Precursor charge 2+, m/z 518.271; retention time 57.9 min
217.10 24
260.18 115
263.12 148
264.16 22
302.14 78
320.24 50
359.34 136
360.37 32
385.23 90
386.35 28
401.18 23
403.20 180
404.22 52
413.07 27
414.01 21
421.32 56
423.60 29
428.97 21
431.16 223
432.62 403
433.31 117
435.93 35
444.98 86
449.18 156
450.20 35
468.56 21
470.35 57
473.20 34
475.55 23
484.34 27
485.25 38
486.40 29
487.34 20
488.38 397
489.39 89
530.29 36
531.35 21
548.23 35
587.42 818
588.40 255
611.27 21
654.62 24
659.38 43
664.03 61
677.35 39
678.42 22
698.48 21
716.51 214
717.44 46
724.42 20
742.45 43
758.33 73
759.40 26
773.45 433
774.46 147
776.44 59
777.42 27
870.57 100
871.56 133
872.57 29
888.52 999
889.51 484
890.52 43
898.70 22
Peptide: FN(deam)GEVEVLK
Reliability: 99%
Formula: C47H74N10O16 | Calculated mass: 1034.5284 Da | Source protein: Glyceraldehyde-3-phosphate dehydrogenase (gap, Q602B4) | Residues: 55-63 | Protein's organism: Mesomycoplasma hyopneumoniae
Peak labels:
y2: 260.18
b2: 263.12
b3-18: 302.14
b3: 320.24
y3: 359.34
y3 isotope: 360.37
b4-18: 431.16
y8^2+: 444.98
b4: 449.18
b4 isotope: 450.20
y4-18: 470.35
y4: 488.38
y4 isotope: 489.39
b5-18: 530.29
b5: 548.23
y5: 587.42
y5 isotope: 588.40
b6-18: 659.38
b6: 677.35
b6 isotope: 678.42
y6-18: 698.48
y6: 716.51
y6 isotope: 717.44
b7-18: 758.33
y7: 773.45
y7 isotope: 774.46
b7: 776.44
b7 isotope: 777.42
y8-18: 870.57
b8-18 or y8-17: 871.56
y8: 888.52

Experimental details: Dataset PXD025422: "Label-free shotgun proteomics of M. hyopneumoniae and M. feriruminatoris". The study covers Mesomycoplasma hyopneumoniae 232 and Mycoplasma feriruminatoris. The proteins underwent trypsin digestion. Fragmentation was carried out by CID, with LTQ Orbitrap Velos as the instrument. The fragment scans are low resolution (about ±0.5 m/z).